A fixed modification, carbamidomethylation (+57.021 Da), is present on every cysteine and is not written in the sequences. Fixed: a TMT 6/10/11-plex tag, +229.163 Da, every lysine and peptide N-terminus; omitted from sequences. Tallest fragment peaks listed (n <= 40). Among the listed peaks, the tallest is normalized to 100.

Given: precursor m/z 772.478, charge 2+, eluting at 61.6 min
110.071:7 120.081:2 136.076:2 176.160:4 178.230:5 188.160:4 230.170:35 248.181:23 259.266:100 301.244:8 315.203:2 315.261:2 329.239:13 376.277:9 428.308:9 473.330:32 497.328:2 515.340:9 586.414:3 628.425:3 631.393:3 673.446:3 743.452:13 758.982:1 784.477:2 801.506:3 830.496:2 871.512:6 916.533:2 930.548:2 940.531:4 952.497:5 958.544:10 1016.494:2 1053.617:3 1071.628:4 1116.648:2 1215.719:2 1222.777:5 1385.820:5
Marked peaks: 230.17 whole tag; 473.33 y2; 329.24 b1; 743.45 b5; 958.54 b7; 515.34 b3; 376.28 y1; 428.31 b2; 301.24 a1; 871.51 b6; 940.53 b7-H2O; 1071.63 b8; 801.51 y5; 1053.62 b8-H2O; 628.43 b4; 586.41 y3; 673.45 y4; 916.53 y6; 1215.72 y9; 1116.65 y8; 930.55 a7; 784.48 y5-NH3; 497.33 b3-H2O
Best candidate: VVSIDQSLPK
Certainty: 0.99
Calculated monoisotopic mass: 1542.9387 Da; Intensity explained: 51%; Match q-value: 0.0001; Residues the ladder does not order: none

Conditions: The sample was prepared from Bacillus subtilis PY79. Experimental condition: strain: PY79; material: mature spores; extract: high pH reversed-phase peptide fraction; fraction: 6. Proteolysis was carried out with trypsin. Tandem mass spectra were obtained on Orbitrap Fusion.